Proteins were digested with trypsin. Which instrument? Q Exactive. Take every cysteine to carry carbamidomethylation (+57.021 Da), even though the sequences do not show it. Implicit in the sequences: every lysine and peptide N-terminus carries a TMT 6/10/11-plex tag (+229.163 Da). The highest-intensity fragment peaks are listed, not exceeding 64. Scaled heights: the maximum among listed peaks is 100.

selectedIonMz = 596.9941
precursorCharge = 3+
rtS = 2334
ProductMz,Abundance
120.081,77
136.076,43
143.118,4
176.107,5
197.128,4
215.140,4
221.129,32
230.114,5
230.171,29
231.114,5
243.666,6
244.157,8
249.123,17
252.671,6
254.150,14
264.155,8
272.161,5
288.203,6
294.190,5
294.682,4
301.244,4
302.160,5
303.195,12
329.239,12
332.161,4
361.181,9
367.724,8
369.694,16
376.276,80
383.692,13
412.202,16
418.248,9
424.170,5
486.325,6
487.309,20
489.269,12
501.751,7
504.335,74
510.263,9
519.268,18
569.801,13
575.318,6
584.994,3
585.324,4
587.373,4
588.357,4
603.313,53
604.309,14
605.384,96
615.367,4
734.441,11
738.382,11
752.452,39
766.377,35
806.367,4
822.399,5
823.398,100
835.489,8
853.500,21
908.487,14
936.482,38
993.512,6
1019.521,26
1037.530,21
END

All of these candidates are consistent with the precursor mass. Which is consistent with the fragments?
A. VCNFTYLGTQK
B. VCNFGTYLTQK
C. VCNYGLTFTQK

C, sequence VCNYGLTFTQK.

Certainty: 0.99
Assigned peaks:
- 120.08: F immonium
- 136.08: Y immonium
- 197.13: internal-LT-H2O
- 215.14: internal-LT
- 221.13: internal-TF-CO
- 230.11: internal-TQ
- 230.17: tag ion
- 231.11: internal-TF-H2O
- 244.16: y2-NH3 2+
- 249.12: internal-TF
- 252.67: y2 2+
- 254.15: internal-GLT-H2O
- 272.16: internal-GLT
- 294.19: y3-H2O 2+
- 294.68: y3-NH3 2+
- 301.24: a1
- 303.20: y3 2+
- 329.24: b1
- 367.72: y4-H2O 2+
- 376.28: y1
- 418.25: y5-H2O 2+
- 486.33: y2-H2O
- 487.31: y2-NH3
- 489.27: b2
- 504.34: y2
- 575.32: a3
- 585.32: y8-NH3 2+
- 587.37: y3-H2O
- 588.36: y3-NH3
- 603.31: b3
- 605.38: y3
- 734.44: y4-H2O
- 738.38: a4
- 752.45: y4
- 766.38: b4
- 806.37: b5-NH3
- 823.40: b5
- 835.49: y5-H2O
- 853.50: y5
- 908.49: a6
- 936.48: b6
- 1019.52: b7-H2O
- 1037.53: b7